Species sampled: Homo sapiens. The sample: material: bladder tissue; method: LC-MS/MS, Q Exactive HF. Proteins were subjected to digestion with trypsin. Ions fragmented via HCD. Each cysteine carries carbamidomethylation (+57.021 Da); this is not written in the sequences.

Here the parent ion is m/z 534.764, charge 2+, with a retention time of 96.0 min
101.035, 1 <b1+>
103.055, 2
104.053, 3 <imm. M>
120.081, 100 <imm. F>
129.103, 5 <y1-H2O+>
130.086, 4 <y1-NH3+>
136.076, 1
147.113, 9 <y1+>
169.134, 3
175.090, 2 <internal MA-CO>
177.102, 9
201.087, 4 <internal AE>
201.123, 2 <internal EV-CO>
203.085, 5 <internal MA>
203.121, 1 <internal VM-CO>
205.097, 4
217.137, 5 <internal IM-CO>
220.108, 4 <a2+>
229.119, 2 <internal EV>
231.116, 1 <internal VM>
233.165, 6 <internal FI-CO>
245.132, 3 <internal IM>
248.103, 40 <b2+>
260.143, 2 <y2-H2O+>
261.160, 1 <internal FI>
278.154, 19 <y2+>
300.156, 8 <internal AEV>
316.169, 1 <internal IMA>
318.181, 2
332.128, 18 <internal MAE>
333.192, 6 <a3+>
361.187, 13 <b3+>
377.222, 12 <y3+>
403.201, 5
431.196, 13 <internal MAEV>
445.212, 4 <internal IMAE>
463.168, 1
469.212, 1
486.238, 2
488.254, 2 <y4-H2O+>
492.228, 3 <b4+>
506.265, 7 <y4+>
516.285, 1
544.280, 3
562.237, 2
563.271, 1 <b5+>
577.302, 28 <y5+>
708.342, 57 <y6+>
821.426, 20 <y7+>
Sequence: [+43.0058]-GFIMAEVMK
Chance of being right: 0.99
Modified residues: carbamylation on the N-terminus; Elemental formula: C47H77N11O13S2; Monoisotopic mass: 1067.5144 Da; Explained intensity: 92%; Cleavages seen: 8 of 8; Source protein: Obg-like ATPase 1 (OLA1, Q9NTK5); Species: Homo sapiens